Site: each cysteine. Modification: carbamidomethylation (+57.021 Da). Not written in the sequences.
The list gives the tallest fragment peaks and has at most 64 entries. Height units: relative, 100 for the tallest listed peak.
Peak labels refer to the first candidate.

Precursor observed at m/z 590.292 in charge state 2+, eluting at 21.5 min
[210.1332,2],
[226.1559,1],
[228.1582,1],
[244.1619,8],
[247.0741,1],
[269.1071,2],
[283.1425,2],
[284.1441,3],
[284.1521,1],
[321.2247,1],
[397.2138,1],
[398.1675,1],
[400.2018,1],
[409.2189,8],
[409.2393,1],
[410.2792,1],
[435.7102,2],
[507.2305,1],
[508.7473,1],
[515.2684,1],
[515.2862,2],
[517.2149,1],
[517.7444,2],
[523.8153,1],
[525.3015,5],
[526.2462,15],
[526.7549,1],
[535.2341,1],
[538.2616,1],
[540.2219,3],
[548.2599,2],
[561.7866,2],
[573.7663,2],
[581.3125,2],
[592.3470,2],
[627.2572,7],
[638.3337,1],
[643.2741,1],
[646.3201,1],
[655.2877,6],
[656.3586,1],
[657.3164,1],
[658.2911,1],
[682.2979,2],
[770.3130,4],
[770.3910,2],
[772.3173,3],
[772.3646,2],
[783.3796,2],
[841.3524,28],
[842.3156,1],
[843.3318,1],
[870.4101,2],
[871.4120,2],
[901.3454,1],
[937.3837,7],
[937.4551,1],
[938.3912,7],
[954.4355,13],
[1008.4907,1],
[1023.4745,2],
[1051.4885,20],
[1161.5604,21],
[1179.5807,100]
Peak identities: 409.22 y3 +AYR, 655.29 y5 +MD, 770.31 y6 +D, 841.35 y7 +A, 954.44 y8 +I, 1051.49 y9 +P, 526.25 y9²⁺, 226.16 b2 +KP, 410.28 b4 +IA, 525.30 b5 +D, 321.22 b3-H2O, 638.33 b6-H2O, 1179.58 parent, 643.27 int. PIADMD
Plausible peptides:
  KPIADMDAYR (confidence 99%)
Mods: none
Molecular formula: C51H82N14O16S
Share of listed intensity explained: 63%
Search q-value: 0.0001
Protein: NADP-dependent malic enzyme (CCNA_03663, A0A0H3CFK2)
Protein's organism: Caulobacter vibrioides
Residues whose order the peaks leave open: M6-D7, A8-R10
Probably co-isolated: FYSHMGVDPK, 2+, precursor 590.77. Ions: 515.29 y5, 535.23 b4, 646.32 y6, 783.38 y7, 870.41 y8, 937.38 b8

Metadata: Species sampled: Caulobacter vibrioides NA1000. Experimental condition: strain: NA1000; medium: PYE. The sample was digested using trypsin. Run on timsTOF Pro.